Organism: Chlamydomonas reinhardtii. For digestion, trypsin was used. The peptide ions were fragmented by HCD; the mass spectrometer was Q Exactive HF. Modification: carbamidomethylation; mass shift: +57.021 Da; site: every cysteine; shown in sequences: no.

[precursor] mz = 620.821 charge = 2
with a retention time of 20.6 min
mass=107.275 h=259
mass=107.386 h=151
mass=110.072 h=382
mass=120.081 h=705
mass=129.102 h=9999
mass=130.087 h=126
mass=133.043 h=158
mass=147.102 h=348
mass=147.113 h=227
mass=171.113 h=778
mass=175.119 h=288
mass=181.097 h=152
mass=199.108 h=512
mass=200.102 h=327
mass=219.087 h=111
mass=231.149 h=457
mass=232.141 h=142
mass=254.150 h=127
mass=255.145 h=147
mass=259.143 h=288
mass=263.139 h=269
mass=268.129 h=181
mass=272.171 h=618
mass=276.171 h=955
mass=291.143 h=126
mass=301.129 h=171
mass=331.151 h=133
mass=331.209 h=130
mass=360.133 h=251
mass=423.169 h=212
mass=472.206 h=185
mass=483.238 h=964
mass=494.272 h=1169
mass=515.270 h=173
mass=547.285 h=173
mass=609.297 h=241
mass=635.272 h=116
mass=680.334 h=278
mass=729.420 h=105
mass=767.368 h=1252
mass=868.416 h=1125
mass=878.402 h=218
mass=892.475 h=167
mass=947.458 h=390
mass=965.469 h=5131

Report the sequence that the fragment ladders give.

Precursor m/z = 620.821, charge = 2+, neutral mass = 1239.627 Da.

The y series is read from the C-terminus and starts from water plus a proton (19.018):
y1 175.119: +156.101 = R
y2 232.141: +57.022 = G
y3 331.209: +99.068 = V
y4 494.272: +163.063 = Y
y5 609.297: +115.025 = D
y6 680.334: +71.037 = A
y7 767.368: +87.034 = S
y8 868.416: +101.048 = T
y9 965.469: +97.053 = P
From the final y ion to the full peptide (MH+): 275.17 = perhaps F + K (order unknown)

Combined: {275.17}PTSADYVGR. These steps give only the mass of each gap.

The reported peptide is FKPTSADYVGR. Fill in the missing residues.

- FK: calculated 275.163, observed 275.17
Its calculated mass is 1239.625 Da, and the precursor gives 1239.627.

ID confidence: secure
Peak identities: 120.081 imm F; 171.113 int PT-CO; 175.119 y1; 181.097 int PT-H2O; 199.108 int PT; 232.141 y2; 259.143 b2-NH3; 263.139 int YV; 276.171 b2; 331.209 y3; 472.206 int PTSAD; 483.238 y9^2; 494.272 y4; 547.285 y10^2; 609.297 y5; 635.272 int PTSADY; 680.334 y6; 767.368 y7; 868.416 y8; 947.458 y9-H2O; 965.469 y9